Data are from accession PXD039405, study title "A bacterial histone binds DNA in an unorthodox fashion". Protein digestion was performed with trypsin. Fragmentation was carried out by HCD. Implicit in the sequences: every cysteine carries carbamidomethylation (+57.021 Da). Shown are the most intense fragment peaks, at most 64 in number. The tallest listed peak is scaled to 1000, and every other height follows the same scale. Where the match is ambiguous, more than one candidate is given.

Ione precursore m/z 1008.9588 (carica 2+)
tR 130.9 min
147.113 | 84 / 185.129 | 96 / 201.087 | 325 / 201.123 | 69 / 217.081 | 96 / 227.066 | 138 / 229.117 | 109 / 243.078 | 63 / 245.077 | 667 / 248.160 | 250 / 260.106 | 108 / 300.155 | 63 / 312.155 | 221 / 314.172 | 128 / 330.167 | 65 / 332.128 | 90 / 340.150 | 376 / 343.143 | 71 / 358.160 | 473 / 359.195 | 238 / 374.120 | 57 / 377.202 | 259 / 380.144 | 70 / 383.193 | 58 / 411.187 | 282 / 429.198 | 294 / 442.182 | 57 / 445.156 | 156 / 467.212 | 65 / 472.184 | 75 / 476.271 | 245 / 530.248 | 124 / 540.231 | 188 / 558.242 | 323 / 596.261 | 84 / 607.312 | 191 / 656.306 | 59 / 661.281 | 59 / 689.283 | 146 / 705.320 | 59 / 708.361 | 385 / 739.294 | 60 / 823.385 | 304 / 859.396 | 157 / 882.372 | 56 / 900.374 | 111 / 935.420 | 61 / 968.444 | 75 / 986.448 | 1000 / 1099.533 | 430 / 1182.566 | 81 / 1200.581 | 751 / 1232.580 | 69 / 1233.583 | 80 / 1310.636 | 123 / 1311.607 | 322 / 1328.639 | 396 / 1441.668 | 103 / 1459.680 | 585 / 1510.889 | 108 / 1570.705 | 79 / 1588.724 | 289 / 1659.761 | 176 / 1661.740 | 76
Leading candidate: EDIAEMQTIYDTMVETK
ID confidence: very strong
Modified residues: none
Formula: C85H137N19O33S2
Intensity explained: 87%
Bond coverage: 15 of 16
Stretches of unproven order: E1-D2
Marked peaks: y1 (147.11), y2 (248.16), y3 (377.20), y4 (476.27), y5 (607.31), y6 (708.36), y7 (823.39), y8 (986.45), y9 (1099.53), y10 (1200.58), y11 (1328.64), y12 (1459.68), y13 (1588.72), y14 (1659.76), b2 (245.08), b3 (358.16), b4 (429.20), b5 (558.24), b6 (689.28), y3-H2O (359.20), y8-H2O (968.44), y10-H2O (1182.57), y11-H2O (1310.64), y11-NH3 (1311.61), y11-NH3(2+) (656.31), y12-H2O (1441.67), y13-H2O (1570.71), b2-H2O (227.07), b3-H2O (340.15), b4-H2O (411.19), b5-H2O (540.23), b8-H2O (900.37), a2 (217.08), a3 (330.17), a5 (530.25), a6 (661.28), int. IA (185.13), int. AE (201.09), int. DI-CO (201.12), int. DI (229.12), int. MQ (260.11), int. DIA (300.16), int. IAE (314.17), int. AEM (332.13), int. YDT (380.14)